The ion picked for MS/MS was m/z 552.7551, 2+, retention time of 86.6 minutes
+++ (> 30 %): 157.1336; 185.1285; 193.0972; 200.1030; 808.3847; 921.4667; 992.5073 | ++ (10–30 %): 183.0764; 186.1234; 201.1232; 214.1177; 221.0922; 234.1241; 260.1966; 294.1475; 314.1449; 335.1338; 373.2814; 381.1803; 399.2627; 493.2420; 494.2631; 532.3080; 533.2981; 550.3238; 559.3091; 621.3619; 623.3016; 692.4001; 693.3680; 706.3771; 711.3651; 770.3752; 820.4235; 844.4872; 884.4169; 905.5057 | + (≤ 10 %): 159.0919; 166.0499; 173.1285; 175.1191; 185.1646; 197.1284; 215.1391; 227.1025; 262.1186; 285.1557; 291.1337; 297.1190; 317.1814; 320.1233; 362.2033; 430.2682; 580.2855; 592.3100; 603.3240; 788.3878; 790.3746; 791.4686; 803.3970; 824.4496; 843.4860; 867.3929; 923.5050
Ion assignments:
294.1475 → y2 +M(+15.99)K
381.1803 → y3 +S
494.2631 → y4 +L
623.3016 → y5 +E
770.3752 → y6 +F
884.4169 → y7 +N
221.0922 → b2 +GY
335.1338 → b3 +N
317.1814 → y3-CH4SO
430.2682 → y4-CH4SO
559.3091 → y5-CH4SO
706.3771 → y6-CH4SO
820.4235 → y7-CH4SO
867.3929 → y7-NH3
193.0972 → a2
Hits:
1) GYNFELSM(+15.99)K, probability 99%
From protein: Peptidoglycan associated lipoprotein (pal, O67903); Neutral mass: 1103.496 Da; Residues the ladder does not order: G1-Y2, M8-K9
Probably mixed in: IALDTVMGSAK (2+, m/z 553.30): b2 185.1285, y4 362.2033, y5 493.2420, y6 592.3100, y8 808.3847, y9 921.4667, y10 992.5073

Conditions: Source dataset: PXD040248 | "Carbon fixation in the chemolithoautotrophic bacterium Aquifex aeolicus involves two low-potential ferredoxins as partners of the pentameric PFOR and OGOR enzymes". Species: Aquifex aeolicus. The sample: strain: VF5; material: cells; medium: SME mineral medium with thiosulfate under H2/CO2; time: late exponential phase; extract: total protein extract (5% SDS), S-Trap digestion. Digestion of the proteins employed trypsin. How were the spectra acquired? On Q Exactive, using HCD.